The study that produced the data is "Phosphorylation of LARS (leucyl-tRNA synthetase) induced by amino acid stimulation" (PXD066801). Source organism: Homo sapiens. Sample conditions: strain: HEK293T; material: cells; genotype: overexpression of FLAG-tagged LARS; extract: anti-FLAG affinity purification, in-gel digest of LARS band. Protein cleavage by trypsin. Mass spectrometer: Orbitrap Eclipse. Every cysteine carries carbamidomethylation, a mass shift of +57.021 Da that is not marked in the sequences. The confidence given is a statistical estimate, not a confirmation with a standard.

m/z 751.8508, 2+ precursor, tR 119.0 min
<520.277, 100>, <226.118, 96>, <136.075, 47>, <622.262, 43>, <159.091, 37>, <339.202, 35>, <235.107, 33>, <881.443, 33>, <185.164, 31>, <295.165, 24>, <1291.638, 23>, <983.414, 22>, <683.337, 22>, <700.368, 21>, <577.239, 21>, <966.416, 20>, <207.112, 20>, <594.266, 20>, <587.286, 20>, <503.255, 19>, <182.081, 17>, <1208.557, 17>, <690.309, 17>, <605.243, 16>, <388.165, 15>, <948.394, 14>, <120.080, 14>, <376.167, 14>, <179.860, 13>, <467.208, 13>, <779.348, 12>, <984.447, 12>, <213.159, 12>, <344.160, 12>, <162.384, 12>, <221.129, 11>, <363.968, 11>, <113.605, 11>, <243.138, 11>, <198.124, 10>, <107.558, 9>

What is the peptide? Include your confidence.
AYSNWPTYPQLY
Conf.: almost certain

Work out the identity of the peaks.
y1 (182.081), y2 (295.165), y4 (520.277), y5 (683.337), y7 (881.443), b2 (235.107), b5 (622.262), b8 (983.414), y4-NH3 (503.255), b5-NH3 (605.243), a2 (207.112), a5 (594.266), int PQ-CO (198.124), int PQ (226.118), int PQL (339.202), int PTYPQ (587.286), int PTYPQL (700.368), Imm-Y (136.075), Imm-W (159.091)

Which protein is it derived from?
Glutaredoxin-3 (GLRX3, O76003), residues 295 to 306.

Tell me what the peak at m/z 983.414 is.
The m/z 983.414 peak is b8, meaning the first 8 residues (AYSNWPTY), charge 1+.

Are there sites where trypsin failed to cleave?
Missed sites: 0.

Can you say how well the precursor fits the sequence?
Calculated m/z: 751.8512; error: -0.5 ppm.